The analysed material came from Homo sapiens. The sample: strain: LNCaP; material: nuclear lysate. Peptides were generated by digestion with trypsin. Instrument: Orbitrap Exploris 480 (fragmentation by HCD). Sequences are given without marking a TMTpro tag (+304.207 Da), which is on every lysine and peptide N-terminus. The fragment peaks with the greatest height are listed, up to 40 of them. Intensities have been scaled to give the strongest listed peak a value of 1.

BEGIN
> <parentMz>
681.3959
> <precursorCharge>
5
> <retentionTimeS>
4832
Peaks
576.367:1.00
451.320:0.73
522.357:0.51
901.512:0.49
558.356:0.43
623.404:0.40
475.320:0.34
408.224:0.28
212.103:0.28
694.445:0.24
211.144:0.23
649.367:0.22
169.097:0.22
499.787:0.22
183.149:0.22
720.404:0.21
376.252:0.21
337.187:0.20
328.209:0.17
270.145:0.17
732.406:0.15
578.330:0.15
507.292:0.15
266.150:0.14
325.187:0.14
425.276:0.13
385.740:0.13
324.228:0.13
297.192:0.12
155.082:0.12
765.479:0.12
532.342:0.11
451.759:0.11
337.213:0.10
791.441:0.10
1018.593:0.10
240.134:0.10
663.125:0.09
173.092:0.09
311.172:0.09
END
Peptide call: AVTPPMPLLTPATPGGLPPAAAVAAAAATAK
Probability: 0.90
Chemical formula: C143[13C]14H262N34[15N]4O42S | Error: -5.1 ppm | Intensity explained: 78% | Bonds covered: 9 of 30 | Observed mass: 3401.943 Da | Order taken from the database: P4-M6, P7-A26
Peak assignments: internal-PG at 155.082, internal-PA at 169.097, internal-AT at 173.092, internal-PL-CO at 183.149, internal-PL at 211.144, internal-PGG at 212.103, internal-PAA at 240.134, internal-PPA at 266.150, internal-TPA at 270.145, internal-PAAA at 311.172, internal-PLL at 324.228, internal-PGGL at 325.187, internal-PPAA at 337.187, b1 at 376.252, internal-PPAAA at 408.224, internal-PLLT at 425.276, y1 at 451.320, b2 at 475.320, internal-PPAAAV at 507.292, y2 at 522.357, b3-H2O at 558.356, b3 at 576.367, y3 at 623.404, y4 at 694.445, y5 at 765.479, b6 at 901.512